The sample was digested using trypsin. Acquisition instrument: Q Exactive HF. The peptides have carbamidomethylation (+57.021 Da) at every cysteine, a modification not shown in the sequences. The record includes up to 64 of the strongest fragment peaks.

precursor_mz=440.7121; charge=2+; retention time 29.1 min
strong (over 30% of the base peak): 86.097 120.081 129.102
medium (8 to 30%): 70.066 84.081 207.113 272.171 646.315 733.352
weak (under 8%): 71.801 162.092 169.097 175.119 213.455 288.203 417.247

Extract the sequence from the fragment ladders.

The precursor at m/z 440.7121, charge 2+, has a neutral mass of 879.410 Da.

y-ion ladder, read starting at the C-terminus, from H2O plus a proton (19.018):
y1 175.119: +156.101 = R
y2 288.203: +113.084 = L/I
y3 417.247: +129.044 = E
y5 646.315: +229.068 = a gap that fits D + N (order open)
y6 733.352: +87.037 = S
Mass difference, last y ion to MH+: 147.06 = F

So far the sequence reads FS<229.068>ELR, with masses in place of the unread parts. Leu and Ile weigh the same, so both are written L.

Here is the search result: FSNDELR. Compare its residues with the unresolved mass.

229.068 Da is ND, whose residues add up to 229.070.
Whole peptide: calculated 879.409 Da, measured 879.410.

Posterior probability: 0.99
Ion assignments:
ion	m/z
imm(L/I)	86.097
imm(F)	120.081
y1	175.119
a2	207.113
y2	288.203
y3	417.247
y5	646.315
y6	733.352